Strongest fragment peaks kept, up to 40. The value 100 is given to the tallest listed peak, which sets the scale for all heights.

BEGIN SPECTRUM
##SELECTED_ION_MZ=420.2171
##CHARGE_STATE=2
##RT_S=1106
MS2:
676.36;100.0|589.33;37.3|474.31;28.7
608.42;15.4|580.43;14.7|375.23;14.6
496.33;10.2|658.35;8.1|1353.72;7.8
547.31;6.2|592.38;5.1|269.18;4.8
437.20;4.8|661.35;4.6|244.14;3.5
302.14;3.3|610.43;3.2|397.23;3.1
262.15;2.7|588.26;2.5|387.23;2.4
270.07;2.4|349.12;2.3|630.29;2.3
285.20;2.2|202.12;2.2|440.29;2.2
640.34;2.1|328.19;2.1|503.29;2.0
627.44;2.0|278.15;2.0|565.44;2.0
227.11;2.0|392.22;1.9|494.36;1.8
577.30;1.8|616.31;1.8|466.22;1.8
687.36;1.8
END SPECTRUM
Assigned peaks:
- y2-18, 244.14
- y2, 262.15
- DVL internal, 328.19
- y3, 375.23
- y4, 474.31
- y5, 589.33
- y6-18, 658.35
- y6, 676.36
What it could be:
  YSDVLSR (0.99)
PTMs: none; Theoretical neutral mass: 838.4185 Da; Precursor error: +1.4 ppm; Bonds covered: 5 of 6; Residues whose order the peaks leave open: S6-R7

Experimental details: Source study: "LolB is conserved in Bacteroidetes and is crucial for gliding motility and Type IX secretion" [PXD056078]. Species sampled: Flavobacterium johnsoniae. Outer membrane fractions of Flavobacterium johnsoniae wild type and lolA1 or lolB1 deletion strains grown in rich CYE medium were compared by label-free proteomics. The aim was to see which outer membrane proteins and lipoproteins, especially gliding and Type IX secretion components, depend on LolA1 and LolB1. Protease used: trypsin. Recorded on timsTOF Pro.